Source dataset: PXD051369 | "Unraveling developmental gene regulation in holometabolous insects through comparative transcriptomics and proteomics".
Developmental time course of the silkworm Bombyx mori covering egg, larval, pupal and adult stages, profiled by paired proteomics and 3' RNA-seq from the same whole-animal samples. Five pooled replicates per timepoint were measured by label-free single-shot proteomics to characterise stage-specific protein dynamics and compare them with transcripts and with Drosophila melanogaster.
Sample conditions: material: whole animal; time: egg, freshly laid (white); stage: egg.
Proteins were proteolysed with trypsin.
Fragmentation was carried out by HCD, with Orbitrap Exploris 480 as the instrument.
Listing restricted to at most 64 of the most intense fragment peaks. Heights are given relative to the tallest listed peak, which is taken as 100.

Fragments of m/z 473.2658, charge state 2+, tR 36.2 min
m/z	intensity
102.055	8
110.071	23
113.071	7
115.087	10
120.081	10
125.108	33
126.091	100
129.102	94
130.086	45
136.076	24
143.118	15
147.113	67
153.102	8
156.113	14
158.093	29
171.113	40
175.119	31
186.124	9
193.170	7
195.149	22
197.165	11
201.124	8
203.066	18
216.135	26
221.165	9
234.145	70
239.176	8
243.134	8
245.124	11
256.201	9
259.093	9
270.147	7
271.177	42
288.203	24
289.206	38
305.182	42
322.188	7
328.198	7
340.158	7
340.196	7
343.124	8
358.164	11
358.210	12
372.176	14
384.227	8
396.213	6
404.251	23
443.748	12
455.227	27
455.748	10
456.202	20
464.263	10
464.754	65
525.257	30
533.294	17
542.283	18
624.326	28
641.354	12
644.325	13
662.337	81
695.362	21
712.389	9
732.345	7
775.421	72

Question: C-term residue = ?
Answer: K (lysine).

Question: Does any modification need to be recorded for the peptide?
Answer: No reportable modification.

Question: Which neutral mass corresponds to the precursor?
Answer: Result 944.517 Da; calc: (m/z − 1.00728) × 2.

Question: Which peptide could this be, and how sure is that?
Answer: AVLEEKEK, high, 99%

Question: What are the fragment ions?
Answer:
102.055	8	imm(E)
110.071	23	n/a
113.071	7	n/a
115.087	10	n/a
120.081	10	n/a
125.108	33	n/a
126.091	100	n/a
129.102	94	y1-H2O
130.086	45	y1-NH3
136.076	24	n/a
143.118	15	a2
147.113	67	y1
153.102	8	b2-H2O
156.113	14	n/a
158.093	29	n/a
171.113	40	b2
175.119	31	n/a
186.124	9	n/a
193.170	7	n/a
195.149	22	n/a
197.165	11	n/a
201.124	8	n/a
203.066	18	n/a
216.135	26	n/a
221.165	9	n/a
234.145	70	n/a
239.176	8	n/a
243.134	8	n/a
245.124	11	n/a
256.201	9	a3
259.093	9	n/a
270.147	7	n/a
271.177	42	n/a
288.203	24	n/a
289.206	38	n/a
305.182	42	n/a
322.188	7	n/a
328.198	7	n/a
340.158	7	n/a
340.196	7	n/a
343.124	8	n/a
358.164	11	n/a
358.210	12	n/a
372.176	14	LEE internal
384.227	8	n/a
396.213	6	n/a
404.251	23	y3
443.748	12	n/a
455.227	27	n/a
455.748	10	n/a
456.202	20	n/a
464.263	10	precursor-H2O 2+
464.754	65	precursor-NH3 2+
525.257	30	n/a
533.294	17	y4
542.283	18	b5
624.326	28	n/a
641.354	12	n/a
644.325	13	y5-H2O
662.337	81	y5
695.362	21	n/a
712.389	9	n/a
732.345	7	n/a
775.421	72	y6

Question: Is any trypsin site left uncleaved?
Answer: Cleavage was missed after K6, for a total of 1.

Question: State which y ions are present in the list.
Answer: y1, y3, y4, y5 and y6.

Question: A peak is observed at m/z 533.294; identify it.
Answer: The ion observed at m/z 533.294 is y4. It represents the last 4 residues (EKEK), charge 1+.

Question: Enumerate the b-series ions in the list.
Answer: b2 and b5.